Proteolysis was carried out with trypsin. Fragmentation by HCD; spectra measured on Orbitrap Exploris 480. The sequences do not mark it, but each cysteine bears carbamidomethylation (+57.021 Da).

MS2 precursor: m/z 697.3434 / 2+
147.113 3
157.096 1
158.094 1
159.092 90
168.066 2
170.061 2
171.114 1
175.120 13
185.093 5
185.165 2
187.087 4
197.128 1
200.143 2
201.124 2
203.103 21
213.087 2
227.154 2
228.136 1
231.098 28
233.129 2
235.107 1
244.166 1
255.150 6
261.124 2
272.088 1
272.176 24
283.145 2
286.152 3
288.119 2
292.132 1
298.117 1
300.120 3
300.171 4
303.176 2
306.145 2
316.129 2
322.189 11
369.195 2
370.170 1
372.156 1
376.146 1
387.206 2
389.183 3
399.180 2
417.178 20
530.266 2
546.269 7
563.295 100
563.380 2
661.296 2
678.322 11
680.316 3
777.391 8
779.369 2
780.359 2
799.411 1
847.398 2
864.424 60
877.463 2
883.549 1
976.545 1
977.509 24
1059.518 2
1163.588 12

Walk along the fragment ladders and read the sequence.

The precursor at m/z 697.3434, charge 2+, has a neutral mass of 1392.672 Da.

y series, read from the C-terminus, beginning at water plus a proton (19.018):
y1 175.120: +156.102 = R
y2 303.176: +128.056 = Q
y4 563.295: +260.119 = possibly L/I + M(+15.99), or P + Y
y5 678.322: +115.027 = D
y6 777.391: +99.069 = V
y7 864.424: +87.033 = S
y8 977.509: +113.085 = L/I
y9 1163.588: +186.079 = W
Subtracting the last y ion from MH+: 230.09 = possibly E + T, or M + V

b series | from N-terminus | start H+ (1.007):
b2 231.098: +230.091 = possibly E + T, or M + V
b3 417.178: +186.080 = W
b4 530.266: +113.088 = L/I

Result: [230.091 Da]WLSVD[260.119 Da]QR, incomplete where a mass is shown. Read L as L or I.

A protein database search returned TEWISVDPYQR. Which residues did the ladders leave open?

230.091: TE, 230.090 by calculation
260.119: PY, 260.116 by calculation
Peptide mass: 1392.667 Da (calculated).

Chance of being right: 99%
Identified fragments: y1 (175.120), y2 (303.176), y4 (563.295), y5 (678.322), y6 (777.391), y7 (864.424), y8 (977.509), y9 (1163.588), b2 (231.098), b3 (417.178), b4 (530.266), y1-NH3 (158.094), y2-NH3 (286.152), y4-NH3 (546.269), y5-NH3 (661.296), y7-NH3 (847.398), b2-H2O (213.087), a2 (203.103), a3 (389.183), int(IS) (201.124), int(PY-CO) (233.129), int(PY) (261.124), int(WI-CO) (272.176), int(YQ) (292.132), int(EW-H2O) (298.117), int(WI) (300.171), int(EW) (316.129), int(WIS-H2O) (369.195), int(WIS) (387.206), immonium W (159.092)